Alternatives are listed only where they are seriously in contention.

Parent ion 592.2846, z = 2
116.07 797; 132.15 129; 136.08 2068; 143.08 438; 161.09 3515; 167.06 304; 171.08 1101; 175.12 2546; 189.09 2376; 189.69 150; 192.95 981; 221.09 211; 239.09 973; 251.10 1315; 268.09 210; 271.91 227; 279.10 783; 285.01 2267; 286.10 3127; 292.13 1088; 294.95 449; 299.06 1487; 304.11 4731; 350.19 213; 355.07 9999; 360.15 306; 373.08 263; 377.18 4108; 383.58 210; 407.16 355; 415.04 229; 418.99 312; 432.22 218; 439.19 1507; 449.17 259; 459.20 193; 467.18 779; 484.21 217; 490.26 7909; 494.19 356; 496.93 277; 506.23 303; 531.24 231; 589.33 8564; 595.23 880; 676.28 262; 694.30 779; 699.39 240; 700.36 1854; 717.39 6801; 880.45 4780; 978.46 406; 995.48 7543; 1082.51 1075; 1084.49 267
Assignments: {"Y immonium": 136.08, "a2": 161.09, "b2-H2O": 171.08, "y1": 175.12, "b2": 189.09, "internal DY-CO": 251.10, "internal DY": 279.10, "b3-H2O": 286.10, "internal YQ": 292.13, "b3": 304.11, "y6-H2O²⁺": 350.19, "y3-NH3": 360.15, "y3": 377.18, "internal DYQ": 407.16, "y7-NH3²⁺": 432.22, "a4": 439.19, "b4-H2O": 449.17, "b4": 467.18, "y4": 490.26, "internal SDYQ": 494.19, "internal DYQV": 506.23, "y5": 589.33, "b5": 595.23, "b6": 694.30, "y6-H2O": 699.39, "y6-NH3": 700.36, "y6": 717.39, "y7": 880.45, "y8-NH3": 978.46, "y8": 995.48, "y9": 1082.51}
What it could be:
1. TSDYQVISDR, almost certain
PTMs: none
Elemental formula: C49H78N14O20
Theoretical neutral mass: 1182.5517 Da
Mass error: +2.5 ppm
Protein's organism: Homo sapiens
Measured neutral mass: 1182.555 Da

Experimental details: The sample was sourced from Homo sapiens. Which fragmentation method? HCD.